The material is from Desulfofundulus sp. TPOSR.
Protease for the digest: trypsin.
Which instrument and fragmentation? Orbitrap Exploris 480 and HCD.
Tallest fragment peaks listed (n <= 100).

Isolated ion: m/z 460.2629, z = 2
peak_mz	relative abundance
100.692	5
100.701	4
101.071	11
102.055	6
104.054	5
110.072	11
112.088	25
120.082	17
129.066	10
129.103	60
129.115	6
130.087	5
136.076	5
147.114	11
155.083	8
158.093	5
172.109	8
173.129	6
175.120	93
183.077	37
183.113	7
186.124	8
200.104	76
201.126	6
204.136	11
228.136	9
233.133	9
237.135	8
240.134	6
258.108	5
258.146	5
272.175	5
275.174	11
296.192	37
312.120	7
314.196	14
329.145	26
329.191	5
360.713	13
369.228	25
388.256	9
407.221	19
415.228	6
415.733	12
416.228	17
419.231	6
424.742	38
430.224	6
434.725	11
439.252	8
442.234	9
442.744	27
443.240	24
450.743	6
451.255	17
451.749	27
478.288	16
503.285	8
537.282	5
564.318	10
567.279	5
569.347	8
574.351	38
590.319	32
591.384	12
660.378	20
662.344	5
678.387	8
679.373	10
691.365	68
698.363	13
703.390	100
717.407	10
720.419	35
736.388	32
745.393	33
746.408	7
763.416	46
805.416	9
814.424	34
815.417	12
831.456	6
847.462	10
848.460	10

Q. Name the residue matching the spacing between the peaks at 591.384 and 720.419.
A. Delta = 129.035; match: glutamate (E) (residue mass 129.043).

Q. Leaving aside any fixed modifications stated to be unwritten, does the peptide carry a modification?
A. No modification to report.

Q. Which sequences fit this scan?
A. AQELFRR (highly likely, 95%)

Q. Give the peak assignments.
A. 703.390 is y5-NH3; 175.120 is y1; 200.104 is b2; 574.351 is y4-NH3; 424.742 is y6(2+); 183.077 is b2-NH3; 296.192 is y4(2+); 720.419 is y5; 745.393 is b6; 451.749 is precursor-NH3(2+); 329.145 is b3; 112.088 is Imm-R-NH3; 120.082 is Imm-F; 451.255 is precursor-H2O(2+); 416.228 is y6-NH3(2+); 478.288 is y3; 314.196 is y2-NH3; 360.713 is y5(2+); 591.384 is y4; 415.733 is y6-H2O(2+); 101.071 is Imm-Q; 848.460 is y6; 717.407 is a6; 442.234 is b4; 172.109 is a2; 312.120 is b3-NH3; 102.055 is Imm-E; 129.115 is Imm-R; 831.456 is y6-NH3; 158.093 is y1-NH3; 258.108 is QE internal